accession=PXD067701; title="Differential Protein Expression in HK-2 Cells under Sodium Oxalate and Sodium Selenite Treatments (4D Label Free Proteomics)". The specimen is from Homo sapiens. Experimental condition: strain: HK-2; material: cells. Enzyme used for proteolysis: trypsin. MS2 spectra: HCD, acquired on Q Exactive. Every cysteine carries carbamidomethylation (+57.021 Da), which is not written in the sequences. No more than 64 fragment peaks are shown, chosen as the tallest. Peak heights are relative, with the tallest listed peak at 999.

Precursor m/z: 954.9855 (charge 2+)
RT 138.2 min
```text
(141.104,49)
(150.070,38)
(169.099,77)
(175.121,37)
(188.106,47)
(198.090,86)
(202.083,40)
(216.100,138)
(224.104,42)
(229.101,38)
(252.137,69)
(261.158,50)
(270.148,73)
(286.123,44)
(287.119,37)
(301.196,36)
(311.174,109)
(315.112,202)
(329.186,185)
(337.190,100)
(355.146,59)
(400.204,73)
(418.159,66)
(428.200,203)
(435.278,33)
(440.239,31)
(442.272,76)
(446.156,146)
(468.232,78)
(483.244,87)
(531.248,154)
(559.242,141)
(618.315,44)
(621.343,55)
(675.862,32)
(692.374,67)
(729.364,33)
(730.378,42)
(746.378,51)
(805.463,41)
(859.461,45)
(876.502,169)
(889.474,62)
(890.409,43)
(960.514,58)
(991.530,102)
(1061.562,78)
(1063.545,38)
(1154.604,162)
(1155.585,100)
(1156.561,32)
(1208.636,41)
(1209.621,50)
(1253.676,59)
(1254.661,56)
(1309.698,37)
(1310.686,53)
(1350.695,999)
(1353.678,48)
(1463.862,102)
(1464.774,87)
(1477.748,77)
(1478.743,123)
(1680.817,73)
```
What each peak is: y1 +R = 175.121 | y3 +FI = 435.278 | y5 +GE = 621.343 | y6 +A = 692.374 | y7 +L = 805.463 | y8 +A = 876.502 | y9 +D = 991.530 | y10 +Y = 1154.604 | y11 +V = 1253.676 | y12 +P = 1350.695 | y12++ = 675.862 | y15 +GCL = 1680.817 | y16++ +P = 889.474 | b2 +MP = 229.101 | b3 +G = 286.123 | b4 +C = 446.156 | b5 +L = 559.242 | y8-NH3 = 859.461 | y11-H2O++ = 618.315 | a4 = 418.159 | a5 = 531.248 | int(PGCL) = 428.200
Candidate: MPGCLPVYDALAGEFIR
Certainty: 0.99
Mods: only the fixed ones; Calculated mass: 1907.9274 Da; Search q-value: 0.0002; Protein: Endoplasmic reticulum resident protein 29 (ERP29, P30040); Protein's organism: Homo sapiens; Observed mass: 1907.956 Da; Termini: one end was not made by the enzyme